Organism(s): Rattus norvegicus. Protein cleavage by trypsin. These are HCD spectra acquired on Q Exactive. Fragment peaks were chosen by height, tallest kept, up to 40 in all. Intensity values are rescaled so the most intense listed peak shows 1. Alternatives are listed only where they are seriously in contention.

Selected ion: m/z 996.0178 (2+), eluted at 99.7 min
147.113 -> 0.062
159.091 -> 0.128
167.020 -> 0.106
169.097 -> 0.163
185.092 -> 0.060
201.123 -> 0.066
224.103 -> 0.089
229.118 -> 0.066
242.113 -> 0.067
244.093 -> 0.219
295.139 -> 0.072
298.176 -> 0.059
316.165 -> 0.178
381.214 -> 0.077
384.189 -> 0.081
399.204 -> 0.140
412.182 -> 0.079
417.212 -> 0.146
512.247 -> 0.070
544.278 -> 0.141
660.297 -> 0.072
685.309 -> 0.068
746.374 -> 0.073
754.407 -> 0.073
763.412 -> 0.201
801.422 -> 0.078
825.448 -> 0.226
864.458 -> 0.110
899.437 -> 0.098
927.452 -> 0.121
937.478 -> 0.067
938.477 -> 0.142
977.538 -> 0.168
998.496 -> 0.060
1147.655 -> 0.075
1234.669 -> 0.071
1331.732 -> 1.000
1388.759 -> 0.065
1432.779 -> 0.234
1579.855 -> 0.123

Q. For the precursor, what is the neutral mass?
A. Result 1990.021 Da; calc: (m/z − 1.00728) × 2.

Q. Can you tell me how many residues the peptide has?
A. 19 amino acid residues.

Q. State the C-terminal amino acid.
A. Arginine, R.

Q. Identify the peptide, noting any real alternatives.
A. DQPAFTPSGILTPYALGSR, secure

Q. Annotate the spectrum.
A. 763.41 [y7+], 864.46 [y8+], 977.54 [y9+], 1147.66 [y11+], 1234.67 [y12+], 1331.73 [y13+], 1432.78 [y14+], 1579.86 [y15+], 244.09 [b2+], 412.18 [b4+], 660.30 [b6+], 746.37 [y7-NH3+], 384.19 [a4+], 169.10 [internal PA], 185.09 [internal PS], 224.10 [internal PSG-H2O], 242.11 [internal PSG], 316.17 [internal PAF], 417.21 [internal PAFT]

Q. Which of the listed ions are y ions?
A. y7, y8, y9, y11, y12, y13, y14 and y15.

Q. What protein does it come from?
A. 5'-3' exoribonuclease (Xrn2, A6K799), residues 428 to 446 (shared; other genes: 1).

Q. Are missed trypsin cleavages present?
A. Missed sites: 0.

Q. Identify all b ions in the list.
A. b2, b4 and b6.